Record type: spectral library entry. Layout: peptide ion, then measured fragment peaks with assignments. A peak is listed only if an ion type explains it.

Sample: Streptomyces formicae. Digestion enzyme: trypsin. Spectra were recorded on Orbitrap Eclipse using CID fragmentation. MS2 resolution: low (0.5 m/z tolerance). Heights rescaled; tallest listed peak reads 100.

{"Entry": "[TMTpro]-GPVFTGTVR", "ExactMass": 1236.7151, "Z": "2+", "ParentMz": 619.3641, "ions": {"362.23": [45, "b1"], "432.41": [11, "y4"], "533.30": [12, "y5"], "558.40": [36, "b3"], "610.40": [100, "precursor-H2O(2+)"], "680.33": [21, "y6"], "705.46": [47, "b4"], "806.43": [24, "b5"], "863.47": [19, "b6"], "876.53": [76, "y8"], "946.49": [17, "b7-H2O"], "964.57": [37, "b7"], "1045.65": [21, "b8-H2O"], "1063.64": [53, "b8"], "1064.61": [12, "b8 13C"]}}
Confidence: firm

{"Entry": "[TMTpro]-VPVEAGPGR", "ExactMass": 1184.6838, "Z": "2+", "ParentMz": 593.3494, "ions": {"232.14": [10, "y2"], "312.10": [4, "y3-NH3"], "369.15": [4, "y4-NH3"], "376.26": [18, "a1"], "404.31": [88, "b1"], "457.22": [41, "y5"], "473.23": [20, "a2"], "584.37": [29, "precursor-H2O(2+)"], "729.42": [35, "b4"], "782.42": [100, "y8"], "783.35": [13, "y8 13C"], "800.60": [8, "b5"], "857.47": [10, "b6"], "954.47": [32, "b7"], "955.40": [5, "b7 13C"]}}
Confidence: firm

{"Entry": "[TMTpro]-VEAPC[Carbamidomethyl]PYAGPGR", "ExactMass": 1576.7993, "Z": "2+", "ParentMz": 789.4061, "ions": {"376.24": [13, "a1"], "386.21": [10, "y4"], "404.26": [42, "b1"], "533.32": [48, "b2"], "604.36": [49, "b3"], "700.44": [24, "y7-NH3"], "717.35": [15, "y7"], "780.40": [46, "precursor-H2O(2+)"], "861.47": [24, "b5"], "974.48": [91, "y9"], "975.41": [11, "y9 13C"], "1045.51": [72, "y10"], "1046.50": [10, "y10 13C"], "1121.60": [12, "b7"], "1174.56": [100, "y11"], "1175.54": [22, "y11 13C"], "1192.65": [24, "b8"], "1249.61": [13, "b9"], "1403.71": [10, "b11"]}}
Confidence: firm

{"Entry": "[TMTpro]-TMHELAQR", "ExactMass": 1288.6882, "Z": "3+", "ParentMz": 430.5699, "ions": {"337.62": [59, "b3(2+)"], "374.21": [34, "y3"], "377.18": [26, "y6(2+)"], "402.20": [100, "b4(2+)"], "406.32": [10, "b1"], "424.84": [14, "precursor-H2O(3+)"], "458.72": [19, "b5(2+)"], "487.29": [46, "y4"], "537.31": [62, "b2"], "558.21": [32, "b7(2+)"], "616.38": [63, "y5"], "617.26": [13, "y5 13C"]}}
Confidence: firm